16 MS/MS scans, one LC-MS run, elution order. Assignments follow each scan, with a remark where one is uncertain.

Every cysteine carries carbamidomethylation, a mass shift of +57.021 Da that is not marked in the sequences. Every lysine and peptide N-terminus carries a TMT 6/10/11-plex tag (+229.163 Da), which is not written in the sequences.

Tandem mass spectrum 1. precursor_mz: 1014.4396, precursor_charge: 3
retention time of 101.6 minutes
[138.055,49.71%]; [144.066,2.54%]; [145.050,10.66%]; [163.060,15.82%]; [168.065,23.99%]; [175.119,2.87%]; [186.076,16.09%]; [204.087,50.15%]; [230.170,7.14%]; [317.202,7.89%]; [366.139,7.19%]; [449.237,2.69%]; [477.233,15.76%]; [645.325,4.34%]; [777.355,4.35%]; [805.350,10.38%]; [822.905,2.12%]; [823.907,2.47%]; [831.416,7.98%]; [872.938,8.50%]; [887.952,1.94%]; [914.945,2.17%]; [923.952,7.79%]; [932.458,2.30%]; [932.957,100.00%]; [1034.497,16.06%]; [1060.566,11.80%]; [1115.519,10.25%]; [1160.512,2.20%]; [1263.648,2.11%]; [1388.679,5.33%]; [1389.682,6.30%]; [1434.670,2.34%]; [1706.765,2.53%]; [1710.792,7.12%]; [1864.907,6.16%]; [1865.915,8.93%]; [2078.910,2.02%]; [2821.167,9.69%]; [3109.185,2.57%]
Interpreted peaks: 175.119 = y(1); 317.202 = b(1); 477.233 = b(2); 645.325 = b(4); 805.350 = b(5); 1160.512 = b(9); 449.237 = a(2); 777.355 = a(5); 138.055 = HexNAc fragment; 144.066 = HexNAc fragment; 168.065 = HexNAc-2H2O; 186.076 = HexNAc-H2O; 204.087 = HexNAc; 366.139 = HexHexNAc; 831.416 = Y0(2+); 932.957 = Y1(2+); 1034.497 = Y2(2+); 1115.519 = Y3(2+); 1864.907 = Y1; 230.170 = intact tag; 1865.915 = Y1 isotope
Proposed sequence: SCPACPGSN[+1378.4757]ITIR isolated at M+1 [0.90]
Calculated mass: 3039.2985 Da; Organism: Homo sapiens; Order taken from the database: P3-A4, P6-N9, I10-I12

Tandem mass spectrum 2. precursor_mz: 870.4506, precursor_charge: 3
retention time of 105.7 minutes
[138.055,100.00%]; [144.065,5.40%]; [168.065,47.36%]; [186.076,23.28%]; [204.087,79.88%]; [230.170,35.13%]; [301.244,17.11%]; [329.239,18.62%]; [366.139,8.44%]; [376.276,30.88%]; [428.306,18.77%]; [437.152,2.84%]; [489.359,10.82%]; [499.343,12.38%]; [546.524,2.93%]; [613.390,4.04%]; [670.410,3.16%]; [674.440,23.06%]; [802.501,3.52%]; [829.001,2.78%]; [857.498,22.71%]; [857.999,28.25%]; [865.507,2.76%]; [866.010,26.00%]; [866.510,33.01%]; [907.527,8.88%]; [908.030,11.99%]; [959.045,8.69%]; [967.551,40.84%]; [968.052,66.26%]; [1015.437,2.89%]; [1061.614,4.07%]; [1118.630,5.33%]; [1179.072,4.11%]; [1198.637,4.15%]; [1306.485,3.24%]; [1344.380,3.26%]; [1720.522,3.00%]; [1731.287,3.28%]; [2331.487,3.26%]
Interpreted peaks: 376.276 = y(1); 489.359 = y(2); 674.440 = y(4); 802.501 = y(5); 1061.614 = y(8); 1118.630 = y(9); 329.239 = b(1); 428.306 = b(2); 499.343 = b(3); 613.390 = b(4); 670.410 = b(5); 301.244 = a(1); 138.055 = HexNAc fragment; 144.065 = HexNAc fragment; 168.065 = HexNAc-2H2O; 186.076 = HexNAc-H2O; 204.087 = HexNAc; 366.139 = HexHexNAc; 866.010 = Y0(2+); 967.551 = Y1(2+); 230.170 = intact tag; 866.510 = Y0(2+) isotope; 968.052 = Y1(2+) isotope
Proposed sequence: VVANGTGTQGQLK plus an N-glycan near 876 Da; its composition is open, taking the precursor as the M+2 isotope peak [0.90]

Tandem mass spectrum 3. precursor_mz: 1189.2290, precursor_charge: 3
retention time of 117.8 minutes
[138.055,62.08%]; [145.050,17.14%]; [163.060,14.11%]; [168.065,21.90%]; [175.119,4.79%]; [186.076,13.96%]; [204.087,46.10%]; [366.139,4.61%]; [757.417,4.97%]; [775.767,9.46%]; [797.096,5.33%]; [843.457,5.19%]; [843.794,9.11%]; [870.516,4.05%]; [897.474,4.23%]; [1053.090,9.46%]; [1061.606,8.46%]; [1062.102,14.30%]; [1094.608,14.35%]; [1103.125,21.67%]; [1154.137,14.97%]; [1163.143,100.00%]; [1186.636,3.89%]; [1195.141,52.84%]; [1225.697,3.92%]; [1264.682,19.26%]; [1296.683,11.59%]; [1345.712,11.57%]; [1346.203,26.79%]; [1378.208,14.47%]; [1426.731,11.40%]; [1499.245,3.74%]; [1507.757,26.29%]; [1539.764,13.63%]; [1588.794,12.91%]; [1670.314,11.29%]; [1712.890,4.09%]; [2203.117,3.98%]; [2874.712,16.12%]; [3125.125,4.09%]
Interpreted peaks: no assignments
Proposed sequence: unidentified

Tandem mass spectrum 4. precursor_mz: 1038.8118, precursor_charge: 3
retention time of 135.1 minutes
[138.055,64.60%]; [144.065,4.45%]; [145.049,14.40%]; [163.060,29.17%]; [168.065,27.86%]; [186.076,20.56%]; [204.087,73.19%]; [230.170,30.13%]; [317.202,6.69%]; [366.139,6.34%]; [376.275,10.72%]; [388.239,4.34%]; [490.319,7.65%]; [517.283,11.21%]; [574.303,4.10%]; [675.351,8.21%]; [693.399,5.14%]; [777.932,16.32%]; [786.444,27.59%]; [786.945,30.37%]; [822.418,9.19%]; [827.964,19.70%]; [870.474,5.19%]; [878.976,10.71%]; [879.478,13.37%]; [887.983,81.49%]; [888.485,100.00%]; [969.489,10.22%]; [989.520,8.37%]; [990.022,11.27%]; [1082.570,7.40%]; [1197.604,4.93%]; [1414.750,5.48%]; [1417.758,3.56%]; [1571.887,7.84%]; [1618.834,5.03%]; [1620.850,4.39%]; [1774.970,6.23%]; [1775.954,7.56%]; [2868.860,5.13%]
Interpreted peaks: 376.275 = y(1); 490.319 = y(2); 317.202 = b(1); 388.239 = b(2); 517.283 = b(3); 574.303 = b(4); 675.351 = b(5); 822.418 = b(6); 969.489 = b(7); 1082.570 = b(8); 138.055 = HexNAc fragment; 144.065 = HexNAc fragment; 168.065 = HexNAc-2H2O; 186.076 = HexNAc-H2O; 204.087 = HexNAc; 366.139 = HexHexNAc; 786.444 = Y0(2+); 887.983 = Y1(2+); 989.520 = Y2(2+); 1571.887 = Y0; 1774.970 = Y1; 230.170 = intact tag; 786.945 = Y0(2+) isotope; 888.485 = Y1(2+) isotope; 990.022 = Y2(2+) isotope
Proposed sequence: SAEGTFFIN[+1540.5285]K isolated at M+2 [0.90]
Calculated mass: 3111.4046 Da; Organism: Homo sapiens; Order taken from the database: none

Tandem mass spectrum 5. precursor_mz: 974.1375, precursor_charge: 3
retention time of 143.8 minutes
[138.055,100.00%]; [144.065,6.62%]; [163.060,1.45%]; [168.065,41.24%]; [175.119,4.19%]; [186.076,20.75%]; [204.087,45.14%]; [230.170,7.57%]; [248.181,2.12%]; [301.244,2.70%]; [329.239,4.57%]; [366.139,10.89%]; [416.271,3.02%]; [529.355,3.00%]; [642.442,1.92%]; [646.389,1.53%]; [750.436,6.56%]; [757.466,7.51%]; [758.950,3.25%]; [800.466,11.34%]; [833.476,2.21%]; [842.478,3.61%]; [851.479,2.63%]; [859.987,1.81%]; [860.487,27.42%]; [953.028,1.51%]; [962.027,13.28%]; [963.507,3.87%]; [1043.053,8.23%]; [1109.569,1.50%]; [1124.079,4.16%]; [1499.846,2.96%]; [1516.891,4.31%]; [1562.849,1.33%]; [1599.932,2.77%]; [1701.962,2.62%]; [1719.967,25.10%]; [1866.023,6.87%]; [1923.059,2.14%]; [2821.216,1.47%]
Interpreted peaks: 175.119 = y(1); 646.389 = y(6); 329.239 = b(1); 416.271 = b(2); 529.355 = b(3); 642.442 = b(4); 757.466 = b(5); 301.244 = a(1); 138.055 = HexNAc fragment; 144.065 = HexNAc fragment; 168.065 = HexNAc-2H2O; 186.076 = HexNAc-H2O; 204.087 = HexNAc; 366.139 = HexHexNAc; 758.950 = Y0(2+); 860.487 = Y1(2+); 962.027 = Y2(2+); 1043.053 = Y3(2+); 1124.079 = Y4(2+); 1516.891 = Y0; 1719.967 = Y1; 1866.023 = Y1+Fuc; 1923.059 = Y2; 230.170 = intact tag
Proposed sequence: VSLLDN[+1403.5073]GTLTVR [0.90]
Calculated mass: 2919.3897 Da; Organism: Homo sapiens; Order taken from the database: G7-V11

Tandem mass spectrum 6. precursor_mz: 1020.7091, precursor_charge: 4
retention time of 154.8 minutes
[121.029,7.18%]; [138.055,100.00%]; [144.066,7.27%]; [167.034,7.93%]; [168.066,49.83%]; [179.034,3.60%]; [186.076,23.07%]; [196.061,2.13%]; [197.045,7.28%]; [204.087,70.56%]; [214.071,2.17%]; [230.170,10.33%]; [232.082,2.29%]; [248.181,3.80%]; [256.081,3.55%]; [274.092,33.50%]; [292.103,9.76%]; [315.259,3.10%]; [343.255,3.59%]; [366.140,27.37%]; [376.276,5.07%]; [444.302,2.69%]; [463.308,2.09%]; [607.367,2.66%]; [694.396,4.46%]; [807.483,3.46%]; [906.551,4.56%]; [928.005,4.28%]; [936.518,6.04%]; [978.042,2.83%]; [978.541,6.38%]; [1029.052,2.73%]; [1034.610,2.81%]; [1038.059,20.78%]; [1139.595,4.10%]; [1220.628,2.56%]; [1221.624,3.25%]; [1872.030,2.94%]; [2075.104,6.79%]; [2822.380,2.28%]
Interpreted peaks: 376.276 = y(1); 463.308 = y(2); 343.255 = b(1); 444.302 = b(2); 607.367 = b(3); 694.396 = b(4); 807.483 = b(5); 906.551 = b(6); 1034.610 = b(7); 315.259 = a(1); 138.055 = HexNAc fragment; 144.066 = HexNAc fragment; 168.066 = HexNAc-2H2O; 186.076 = HexNAc-H2O; 204.087 = HexNAc; 274.092 = NeuAc-H2O; 292.103 = NeuAc; 366.140 = HexHexNAc; 936.518 = Y0(2+); 1038.059 = Y1(2+); 1139.595 = Y2(2+); 1220.628 = Y3(2+); 1872.030 = Y0; 2075.104 = Y1; 230.170 = intact tag
Proposed sequence: ITYSIVQTNCSK plus an N-glycan near 2206 Da; its composition is open, taking the precursor as the M+2 isotope peak [0.90]

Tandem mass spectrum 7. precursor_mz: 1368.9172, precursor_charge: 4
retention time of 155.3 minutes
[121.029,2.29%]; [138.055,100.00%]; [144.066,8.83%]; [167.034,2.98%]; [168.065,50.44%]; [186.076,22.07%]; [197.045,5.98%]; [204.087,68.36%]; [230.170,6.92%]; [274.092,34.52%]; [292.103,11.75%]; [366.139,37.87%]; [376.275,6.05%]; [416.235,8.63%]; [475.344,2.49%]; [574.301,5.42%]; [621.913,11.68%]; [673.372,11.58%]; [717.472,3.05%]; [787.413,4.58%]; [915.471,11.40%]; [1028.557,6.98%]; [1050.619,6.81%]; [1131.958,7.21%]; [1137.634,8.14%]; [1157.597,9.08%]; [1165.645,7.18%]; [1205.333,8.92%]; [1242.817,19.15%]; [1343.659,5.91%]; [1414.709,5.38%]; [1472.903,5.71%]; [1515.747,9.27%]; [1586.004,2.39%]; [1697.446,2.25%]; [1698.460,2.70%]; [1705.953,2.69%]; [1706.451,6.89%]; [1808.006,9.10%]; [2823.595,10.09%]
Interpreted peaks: 376.275 = y(1); 475.344 = y(2); 717.472 = y(4); 1242.817 = y(7); 621.913 = y(7)(2+); 1472.903 = y(9); 1586.004 = y(10); 416.235 = b(2); 574.301 = b(4); 673.372 = b(5); 787.413 = b(6); 915.471 = b(7); 1028.557 = b(8); 1157.597 = b(9); 1343.659 = b(11); 1414.709 = b(12); 1515.747 = b(13); 138.055 = HexNAc fragment; 144.066 = HexNAc fragment; 168.065 = HexNAc-2H2O; 186.076 = HexNAc-H2O; 204.087 = HexNAc; 366.139 = HexHexNAc; 1137.634 = Y0(3+); 1205.333 = Y1(3+); 1705.953 = Y0(2+); 230.170 = intact tag; 1706.451 = Y0(2+) isotope
Proposed sequence: ADGTVNQIEGEATPVNLTEPAKLEVK plus an N-glycan near 2061 Da; its composition is open, taking the precursor as the M+1 isotope peak [0.90]

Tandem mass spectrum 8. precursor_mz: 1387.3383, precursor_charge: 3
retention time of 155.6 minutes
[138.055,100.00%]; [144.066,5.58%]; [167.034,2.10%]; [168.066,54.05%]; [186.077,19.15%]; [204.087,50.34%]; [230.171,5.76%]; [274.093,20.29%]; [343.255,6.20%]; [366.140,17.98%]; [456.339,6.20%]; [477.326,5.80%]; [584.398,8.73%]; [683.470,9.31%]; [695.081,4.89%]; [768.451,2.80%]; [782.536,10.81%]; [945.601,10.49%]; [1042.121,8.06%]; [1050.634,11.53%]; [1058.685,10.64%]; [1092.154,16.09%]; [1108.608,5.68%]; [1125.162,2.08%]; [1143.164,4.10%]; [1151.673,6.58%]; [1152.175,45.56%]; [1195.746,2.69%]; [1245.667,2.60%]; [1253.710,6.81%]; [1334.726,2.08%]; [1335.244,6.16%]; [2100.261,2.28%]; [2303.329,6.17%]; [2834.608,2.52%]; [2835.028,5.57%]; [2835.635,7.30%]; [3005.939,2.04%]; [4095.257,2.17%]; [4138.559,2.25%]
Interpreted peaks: 477.326 = y(2); 343.255 = b(1); 456.339 = b(2); 584.398 = b(3); 683.470 = b(4); 782.536 = b(5); 945.601 = b(6); 1058.685 = b(7); 1195.746 = b(8); 138.055 = HexNAc fragment; 144.066 = HexNAc fragment; 168.066 = HexNAc-2H2O; 186.077 = HexNAc-H2O; 204.087 = HexNAc; 274.093 = NeuAc-H2O; 366.140 = HexHexNAc; 768.451 = Y1(3+); 1050.634 = Y0(2+); 1152.175 = Y1(2+); 1253.710 = Y2(2+); 2100.261 = Y0; 2303.329 = Y1; 230.171 = intact tag
Proposed sequence: LLQVVYLHSNNITK with an N-glycan of about 2060 Da, composition not settled [0.90]

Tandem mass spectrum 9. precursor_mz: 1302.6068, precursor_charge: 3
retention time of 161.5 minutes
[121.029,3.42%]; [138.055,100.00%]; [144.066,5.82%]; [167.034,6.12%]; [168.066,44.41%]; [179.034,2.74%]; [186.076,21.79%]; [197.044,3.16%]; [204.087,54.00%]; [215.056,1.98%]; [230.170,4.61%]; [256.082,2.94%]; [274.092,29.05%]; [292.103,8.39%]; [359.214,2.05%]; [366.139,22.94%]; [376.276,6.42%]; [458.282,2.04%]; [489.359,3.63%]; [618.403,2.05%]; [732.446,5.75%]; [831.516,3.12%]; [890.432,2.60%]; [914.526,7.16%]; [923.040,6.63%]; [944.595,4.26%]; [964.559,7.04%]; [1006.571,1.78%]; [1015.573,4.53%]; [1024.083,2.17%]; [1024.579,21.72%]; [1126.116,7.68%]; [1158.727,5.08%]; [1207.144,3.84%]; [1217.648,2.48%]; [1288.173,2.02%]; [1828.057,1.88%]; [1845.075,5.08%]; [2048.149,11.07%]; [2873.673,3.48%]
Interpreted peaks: 376.276 = y(1); 489.359 = y(2); 618.403 = y(3); 732.446 = y(4); 831.516 = y(5); 944.595 = y(6); 1158.727 = y(8); 359.214 = b(1); 458.282 = b(2); 138.055 = HexNAc fragment; 144.066 = HexNAc fragment; 168.066 = HexNAc-2H2O; 186.076 = HexNAc-H2O; 204.087 = HexNAc; 366.139 = HexHexNAc; 923.040 = Y0(2+); 1024.579 = Y1(2+); 1126.116 = Y2(2+); 1207.144 = Y3(2+); 1288.173 = Y4(2+); 1845.075 = Y0; 2048.149 = Y1; 230.170 = intact tag
Proposed sequence: EVNDTLLVNELK, glycosylated (about 2061 Da of glycan, composition uncertain) [0.90]

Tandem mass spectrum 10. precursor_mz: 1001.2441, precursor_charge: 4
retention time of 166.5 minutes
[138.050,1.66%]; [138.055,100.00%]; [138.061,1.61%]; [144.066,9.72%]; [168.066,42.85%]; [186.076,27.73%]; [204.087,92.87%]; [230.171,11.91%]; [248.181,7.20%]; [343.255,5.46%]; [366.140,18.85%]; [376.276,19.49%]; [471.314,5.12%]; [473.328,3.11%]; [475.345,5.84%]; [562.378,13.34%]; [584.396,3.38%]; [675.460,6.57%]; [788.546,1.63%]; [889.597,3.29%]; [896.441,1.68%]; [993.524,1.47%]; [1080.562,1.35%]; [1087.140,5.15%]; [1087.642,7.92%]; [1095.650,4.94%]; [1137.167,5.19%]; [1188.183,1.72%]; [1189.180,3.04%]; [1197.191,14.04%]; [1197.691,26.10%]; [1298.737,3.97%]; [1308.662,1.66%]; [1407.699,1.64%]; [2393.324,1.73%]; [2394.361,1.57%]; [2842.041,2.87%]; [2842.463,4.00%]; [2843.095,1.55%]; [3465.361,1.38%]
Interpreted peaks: 376.276 = y(1); 475.345 = y(2); 562.378 = y(3); 675.460 = y(4); 788.546 = y(5); 889.597 = y(6); 343.255 = b(1); 471.314 = b(2); 584.396 = b(3); 138.055 = HexNAc fragment; 144.066 = HexNAc fragment; 168.066 = HexNAc-2H2O; 186.076 = HexNAc-H2O; 204.087 = HexNAc; 366.140 = HexHexNAc; 1095.650 = Y0(2+); 1197.191 = Y1(2+); 1298.737 = Y2(2+); 230.171 = intact tag; 1197.691 = Y1(2+) isotope
Proposed sequence: LQLSNGNMTLTLLSVK plus an N-glycan near 1810 Da; its composition is open, taking the precursor as the M+2 isotope peak [0.90]

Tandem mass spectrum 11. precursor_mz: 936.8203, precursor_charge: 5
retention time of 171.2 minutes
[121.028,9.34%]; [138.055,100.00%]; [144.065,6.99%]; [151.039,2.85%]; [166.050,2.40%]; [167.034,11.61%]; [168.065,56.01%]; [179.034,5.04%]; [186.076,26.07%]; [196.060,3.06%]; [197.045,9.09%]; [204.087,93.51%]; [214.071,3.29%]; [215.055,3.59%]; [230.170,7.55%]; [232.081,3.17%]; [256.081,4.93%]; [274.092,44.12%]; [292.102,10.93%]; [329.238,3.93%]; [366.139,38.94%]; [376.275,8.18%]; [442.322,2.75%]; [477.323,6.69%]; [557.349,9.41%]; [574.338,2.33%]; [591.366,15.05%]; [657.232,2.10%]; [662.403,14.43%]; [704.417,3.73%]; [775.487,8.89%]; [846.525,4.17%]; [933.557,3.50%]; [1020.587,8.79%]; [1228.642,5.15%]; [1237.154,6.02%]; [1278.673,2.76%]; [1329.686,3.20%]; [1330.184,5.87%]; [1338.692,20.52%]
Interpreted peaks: 376.275 = y(1); 477.323 = y(2); 591.366 = y(3); 662.403 = y(4); 775.487 = y(5); 846.525 = y(6); 933.557 = y(7); 1020.587 = y(8); 329.238 = b(1); 442.322 = b(2); 557.349 = b(3); 704.417 = b(4); 574.338 = y(3)-NH3; 138.055 = HexNAc fragment; 144.065 = HexNAc fragment; 168.065 = HexNAc-2H2O; 186.076 = HexNAc-H2O; 204.087 = HexNAc; 274.092 = NeuAc-H2O; 292.102 = NeuAc; 366.139 = HexHexNAc; 657.232 = HexHexNAcNeuAc; 1237.154 = Y0(2+); 1338.692 = Y1(2+); 230.170 = intact tag
Proposed sequence: VIDFN[+2204.7724]CTTSSVSSALANTK isolated at M+2 [0.90]
Calculated mass: 4677.0660 Da; Organism: Homo sapiens; Order taken from the database: N5-V11

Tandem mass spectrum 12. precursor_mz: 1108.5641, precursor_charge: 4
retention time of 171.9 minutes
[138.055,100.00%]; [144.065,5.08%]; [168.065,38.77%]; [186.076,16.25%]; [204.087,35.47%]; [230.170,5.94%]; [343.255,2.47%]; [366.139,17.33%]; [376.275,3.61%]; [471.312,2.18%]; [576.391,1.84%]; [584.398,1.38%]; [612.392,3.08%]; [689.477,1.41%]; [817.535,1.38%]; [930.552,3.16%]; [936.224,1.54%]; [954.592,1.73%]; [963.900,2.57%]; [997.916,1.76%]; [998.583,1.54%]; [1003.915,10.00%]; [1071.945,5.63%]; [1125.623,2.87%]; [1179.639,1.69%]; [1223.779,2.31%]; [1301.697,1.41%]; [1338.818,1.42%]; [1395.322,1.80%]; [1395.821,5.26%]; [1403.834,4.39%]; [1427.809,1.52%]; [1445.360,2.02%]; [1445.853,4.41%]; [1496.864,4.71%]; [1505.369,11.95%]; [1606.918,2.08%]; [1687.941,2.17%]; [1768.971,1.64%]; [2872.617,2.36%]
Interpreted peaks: 376.275 = y(1); 576.391 = y(3); 689.477 = y(4); 817.535 = y(5); 954.592 = y(6); 1223.779 = y(8); 612.392 = y(8)(2+); 1338.818 = y(9); 343.255 = b(1); 471.312 = b(3); 584.398 = b(4); 138.055 = HexNAc fragment; 144.065 = HexNAc fragment; 168.065 = HexNAc-2H2O; 186.076 = HexNAc-H2O; 204.087 = HexNAc; 366.139 = HexHexNAc; 936.224 = Y0(3+); 1003.915 = Y1(3+); 1125.623 = Y3(3+); 1179.639 = Y4(3+); 1403.834 = Y0(2+); 1505.369 = Y1(2+); 1606.918 = Y2(2+); 1687.941 = Y3(2+); 1768.971 = Y4(2+); 230.170 = intact tag
Proposed sequence: LGALN[+1622.5816]SSLQLLEDRLHQLSLK isolated at M+2 [0.90]
Calculated mass: 4428.2298 Da; Organism: Homo sapiens; Order taken from the database: G2-A3, N5-E12, R14-L15, S19-L20

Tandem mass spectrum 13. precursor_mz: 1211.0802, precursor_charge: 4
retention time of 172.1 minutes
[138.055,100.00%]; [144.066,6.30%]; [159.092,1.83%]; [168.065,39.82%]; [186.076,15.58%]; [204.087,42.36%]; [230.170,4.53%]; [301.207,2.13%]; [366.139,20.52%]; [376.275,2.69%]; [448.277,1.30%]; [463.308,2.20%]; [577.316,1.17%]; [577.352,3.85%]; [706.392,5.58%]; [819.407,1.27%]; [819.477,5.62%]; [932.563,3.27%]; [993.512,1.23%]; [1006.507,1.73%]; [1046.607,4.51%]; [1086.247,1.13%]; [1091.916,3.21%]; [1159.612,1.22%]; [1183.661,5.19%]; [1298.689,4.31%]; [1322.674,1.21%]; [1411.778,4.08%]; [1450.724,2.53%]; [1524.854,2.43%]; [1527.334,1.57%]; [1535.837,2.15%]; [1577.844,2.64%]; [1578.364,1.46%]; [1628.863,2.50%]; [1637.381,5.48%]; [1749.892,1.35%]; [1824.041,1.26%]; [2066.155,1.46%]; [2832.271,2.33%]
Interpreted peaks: 376.275 = y(1); 463.308 = y(2); 577.352 = y(3); 706.392 = y(4); 819.477 = y(5); 932.563 = y(6); 1046.607 = y(7); 1183.661 = y(8); 1298.689 = y(9); 1411.778 = y(10); 1524.854 = y(11); 1824.041 = y(13); 301.207 = b(1); 448.277 = b(2); 577.316 = b(3); 1006.507 = b(7); 138.055 = HexNAc fragment; 144.066 = HexNAc fragment; 168.065 = HexNAc-2H2O; 186.076 = HexNAc-H2O; 204.087 = HexNAc; 366.139 = HexHexNAc; 1091.916 = Y1(3+); 1159.612 = Y2(3+); 1535.837 = Y0(2+); 1637.381 = Y1(2+); 159.092 = W immonium; 230.170 = intact tag
Proposed sequence: AFENVTDLQWLILDHNLLENSK plus an N-glycan near 1769 Da; its composition is open, taking the precursor as the M+2 isotope peak [0.90]

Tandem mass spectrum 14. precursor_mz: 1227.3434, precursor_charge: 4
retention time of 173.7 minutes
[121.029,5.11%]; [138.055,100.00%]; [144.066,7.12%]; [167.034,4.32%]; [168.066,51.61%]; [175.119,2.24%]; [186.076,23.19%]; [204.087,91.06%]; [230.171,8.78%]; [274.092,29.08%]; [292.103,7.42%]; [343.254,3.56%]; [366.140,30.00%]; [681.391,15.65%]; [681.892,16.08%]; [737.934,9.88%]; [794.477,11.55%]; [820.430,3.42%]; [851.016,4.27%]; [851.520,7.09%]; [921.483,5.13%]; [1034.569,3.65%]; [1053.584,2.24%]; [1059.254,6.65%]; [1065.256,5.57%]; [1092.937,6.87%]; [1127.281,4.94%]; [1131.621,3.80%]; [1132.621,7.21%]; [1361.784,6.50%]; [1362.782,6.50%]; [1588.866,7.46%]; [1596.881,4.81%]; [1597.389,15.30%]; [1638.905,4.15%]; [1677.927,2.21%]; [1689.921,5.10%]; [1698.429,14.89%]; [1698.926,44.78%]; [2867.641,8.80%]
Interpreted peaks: 175.119 = y(1); 820.430 = y(7); 921.483 = y(8); 1034.569 = y(9); 343.254 = b(1); 1361.784 = b(10); 681.391 = b(10)(2+); 737.934 = b(11)(2+); 794.477 = b(12)(2+); 851.016 = b(13)(2+); 138.055 = HexNAc fragment; 144.066 = HexNAc fragment; 168.066 = HexNAc-2H2O; 186.076 = HexNAc-H2O; 204.087 = HexNAc; 366.140 = HexHexNAc; 1132.621 = Y1(3+); 1596.881 = Y0(2+); 1698.429 = Y1(2+); 230.171 = intact tag; 681.892 = b(10)(2+) isotope; 851.520 = b(13)(2+) isotope; 1362.782 = b(10) isotope; 1597.389 = Y0(2+) isotope; 1698.926 = Y1(2+) isotope
Proposed sequence: LSLHRPALEDLLLGSEANLTCTLTGLR, glycosylated (about 1712 Da of glycan, composition uncertain), taking the precursor as the M+2 isotope peak [0.90]

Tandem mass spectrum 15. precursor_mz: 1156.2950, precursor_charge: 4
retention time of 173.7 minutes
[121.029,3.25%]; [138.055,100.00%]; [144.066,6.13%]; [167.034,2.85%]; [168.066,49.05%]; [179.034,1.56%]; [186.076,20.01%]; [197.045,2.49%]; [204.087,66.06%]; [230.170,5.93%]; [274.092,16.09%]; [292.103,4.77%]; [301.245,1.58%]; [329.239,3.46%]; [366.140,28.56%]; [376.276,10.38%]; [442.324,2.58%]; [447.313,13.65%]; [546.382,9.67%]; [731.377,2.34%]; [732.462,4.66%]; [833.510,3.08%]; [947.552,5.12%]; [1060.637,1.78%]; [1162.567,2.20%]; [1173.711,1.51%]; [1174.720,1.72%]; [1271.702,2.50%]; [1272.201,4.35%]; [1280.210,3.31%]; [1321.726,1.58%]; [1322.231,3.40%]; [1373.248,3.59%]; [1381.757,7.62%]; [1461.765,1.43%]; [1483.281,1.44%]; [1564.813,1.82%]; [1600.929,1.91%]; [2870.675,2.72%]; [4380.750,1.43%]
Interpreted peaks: 376.276 = y(1); 447.313 = y(2); 546.382 = y(3); 732.462 = y(4); 833.510 = y(5); 947.552 = y(6); 1060.637 = y(7); 1173.711 = y(8); 1600.929 = y(12); 329.239 = b(1); 442.324 = b(2); 301.245 = a(1); 138.055 = HexNAc fragment; 144.066 = HexNAc fragment; 168.066 = HexNAc-2H2O; 186.076 = HexNAc-H2O; 204.087 = HexNAc; 366.140 = HexHexNAc; 1280.210 = Y0(2+); 1381.757 = Y1(2+); 1483.281 = Y2(2+); 230.170 = intact tag; 1174.720 = y(8) isotope
Proposed sequence: VLSNNSDANLELINTWVAK plus an N-glycan near 2061 Da; its composition is open, taking the precursor as the M+2 isotope peak [0.90]

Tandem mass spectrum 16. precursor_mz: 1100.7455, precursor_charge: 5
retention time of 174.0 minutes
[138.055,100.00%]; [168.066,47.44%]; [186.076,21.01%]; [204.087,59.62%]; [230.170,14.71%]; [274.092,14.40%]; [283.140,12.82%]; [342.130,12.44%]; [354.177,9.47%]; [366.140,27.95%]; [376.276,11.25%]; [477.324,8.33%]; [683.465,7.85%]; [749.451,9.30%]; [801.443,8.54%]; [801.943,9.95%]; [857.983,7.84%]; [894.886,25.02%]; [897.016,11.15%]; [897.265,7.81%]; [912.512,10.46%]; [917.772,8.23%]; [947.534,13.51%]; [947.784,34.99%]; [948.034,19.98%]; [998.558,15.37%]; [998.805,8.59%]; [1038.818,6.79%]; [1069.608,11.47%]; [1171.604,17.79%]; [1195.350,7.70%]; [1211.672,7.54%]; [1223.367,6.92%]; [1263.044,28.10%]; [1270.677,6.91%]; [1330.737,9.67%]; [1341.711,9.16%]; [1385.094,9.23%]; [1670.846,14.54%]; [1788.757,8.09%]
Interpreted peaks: no assignments
Proposed sequence: no reliable match

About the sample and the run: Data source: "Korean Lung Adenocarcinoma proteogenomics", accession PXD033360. Source species: Homo sapiens. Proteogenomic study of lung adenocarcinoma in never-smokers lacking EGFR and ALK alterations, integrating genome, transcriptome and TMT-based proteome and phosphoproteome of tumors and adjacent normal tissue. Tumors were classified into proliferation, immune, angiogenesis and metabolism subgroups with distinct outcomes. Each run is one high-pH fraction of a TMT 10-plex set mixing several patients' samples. Sample details: material: lung tissue; clinical group: never-smoker lung adenocarcinoma without EGFR or ALK alteration; extract: tryptic peptides, high-pH reversed-phase fraction, global proteome; fraction: 23. Digested with trypsin. Precursors were fragmented using HCD; instrument: Q Exactive.